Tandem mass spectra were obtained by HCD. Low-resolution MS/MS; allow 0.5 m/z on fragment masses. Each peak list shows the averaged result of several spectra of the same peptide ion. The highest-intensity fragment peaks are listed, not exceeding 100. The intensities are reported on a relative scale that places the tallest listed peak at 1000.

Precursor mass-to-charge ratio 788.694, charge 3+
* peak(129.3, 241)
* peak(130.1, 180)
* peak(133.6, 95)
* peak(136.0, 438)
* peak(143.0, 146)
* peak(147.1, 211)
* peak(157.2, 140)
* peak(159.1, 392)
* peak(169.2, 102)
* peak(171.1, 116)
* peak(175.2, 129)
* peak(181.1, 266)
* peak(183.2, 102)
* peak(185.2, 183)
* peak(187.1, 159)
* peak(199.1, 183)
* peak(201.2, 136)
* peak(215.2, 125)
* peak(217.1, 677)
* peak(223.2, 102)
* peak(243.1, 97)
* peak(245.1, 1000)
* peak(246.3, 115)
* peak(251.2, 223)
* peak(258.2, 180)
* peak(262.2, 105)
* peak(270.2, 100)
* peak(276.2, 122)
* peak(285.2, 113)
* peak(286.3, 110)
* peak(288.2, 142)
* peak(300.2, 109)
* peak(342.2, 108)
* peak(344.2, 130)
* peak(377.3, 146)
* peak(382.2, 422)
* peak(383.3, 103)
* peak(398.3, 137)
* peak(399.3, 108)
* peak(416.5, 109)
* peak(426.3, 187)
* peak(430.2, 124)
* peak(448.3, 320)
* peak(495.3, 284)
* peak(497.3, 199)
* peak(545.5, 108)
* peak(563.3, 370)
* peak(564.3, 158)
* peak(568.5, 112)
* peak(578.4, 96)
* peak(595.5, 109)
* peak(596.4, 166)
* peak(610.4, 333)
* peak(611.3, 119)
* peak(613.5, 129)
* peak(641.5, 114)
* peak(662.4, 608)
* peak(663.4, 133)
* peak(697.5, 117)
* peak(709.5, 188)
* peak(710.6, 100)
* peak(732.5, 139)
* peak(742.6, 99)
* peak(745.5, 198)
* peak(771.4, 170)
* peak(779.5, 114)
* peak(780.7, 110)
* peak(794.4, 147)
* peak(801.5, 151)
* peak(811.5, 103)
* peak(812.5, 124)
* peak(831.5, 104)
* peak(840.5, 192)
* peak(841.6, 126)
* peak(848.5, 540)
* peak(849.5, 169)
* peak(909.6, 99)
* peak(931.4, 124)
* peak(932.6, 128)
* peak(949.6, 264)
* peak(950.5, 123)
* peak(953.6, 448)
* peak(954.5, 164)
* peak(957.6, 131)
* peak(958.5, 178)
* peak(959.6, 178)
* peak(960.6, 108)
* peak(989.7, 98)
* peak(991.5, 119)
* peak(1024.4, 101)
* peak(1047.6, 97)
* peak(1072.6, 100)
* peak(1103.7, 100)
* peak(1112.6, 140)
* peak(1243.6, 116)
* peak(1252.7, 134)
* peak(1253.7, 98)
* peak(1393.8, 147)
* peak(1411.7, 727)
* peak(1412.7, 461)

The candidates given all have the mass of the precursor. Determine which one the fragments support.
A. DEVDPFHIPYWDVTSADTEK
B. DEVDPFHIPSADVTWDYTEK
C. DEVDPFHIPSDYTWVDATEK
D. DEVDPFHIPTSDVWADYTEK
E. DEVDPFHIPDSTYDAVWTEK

DEVDPFHIPSDYTWVDATEK, choice C.

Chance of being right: 0.99
Ion assignments:
147.1 → y1
276.2 → y2
377.3 → y3
448.3 → y4
563.3 → y5
662.4 → y6
848.5 → y7
949.6 → y8
1112.6 → y9
1411.7 → y12
953.6 → y16(2+)
245.1 → b2
344.2 → b3
840.5 → b7
1252.7 → b11
217.1 → a2
812.5 → a7
831.5 → y14(2+) or y7-NH3
136.0 → imm. Y
159.1 → imm. W
564.3 → y5 iso1
663.4 → y6 iso1
841.6 → b7 iso1
849.5 → y7 iso1
950.5 → y8 iso1
1253.7 → b11 iso1
1412.7 → y12 iso1